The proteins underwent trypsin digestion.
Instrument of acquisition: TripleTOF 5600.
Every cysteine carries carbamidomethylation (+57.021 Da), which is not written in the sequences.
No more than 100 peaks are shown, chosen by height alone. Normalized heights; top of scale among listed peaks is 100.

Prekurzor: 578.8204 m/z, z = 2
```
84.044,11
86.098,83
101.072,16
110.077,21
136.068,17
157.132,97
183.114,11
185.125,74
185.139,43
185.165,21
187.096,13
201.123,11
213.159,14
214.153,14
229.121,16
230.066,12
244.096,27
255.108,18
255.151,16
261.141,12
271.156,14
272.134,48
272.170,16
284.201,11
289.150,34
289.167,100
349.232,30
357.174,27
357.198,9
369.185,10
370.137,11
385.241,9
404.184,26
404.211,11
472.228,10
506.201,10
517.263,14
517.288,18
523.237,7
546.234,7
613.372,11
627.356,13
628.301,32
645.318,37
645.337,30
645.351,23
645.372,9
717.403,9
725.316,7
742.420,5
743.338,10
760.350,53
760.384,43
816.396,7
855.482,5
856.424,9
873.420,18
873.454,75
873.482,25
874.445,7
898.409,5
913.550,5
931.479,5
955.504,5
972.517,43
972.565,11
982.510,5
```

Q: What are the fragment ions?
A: 289.167 is y2, 157.132 is a2, 86.098 is L/I immonium, 873.454 is y7, 185.125 is b2, 760.350 is y6, 272.134 is y2-NH3, 972.517 is y8, 628.301 is y5-NH3, 645.337 is y5, 357.174 is int LDQ, 404.184 is y3, 185.165 is int LV-CO, 101.072 is Q immonium, 213.159 is int LV, 517.263 is y4, 284.201 is b3, 84.044 is Q-NH3 immonium, 743.338 is y6-NH3, 856.424 is y7-NH3, 982.510 is b9

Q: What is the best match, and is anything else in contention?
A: ALVLDQIDNR (0.99)

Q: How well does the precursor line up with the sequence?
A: The calculated m/z is 578.8197, so the error is +1.3 ppm.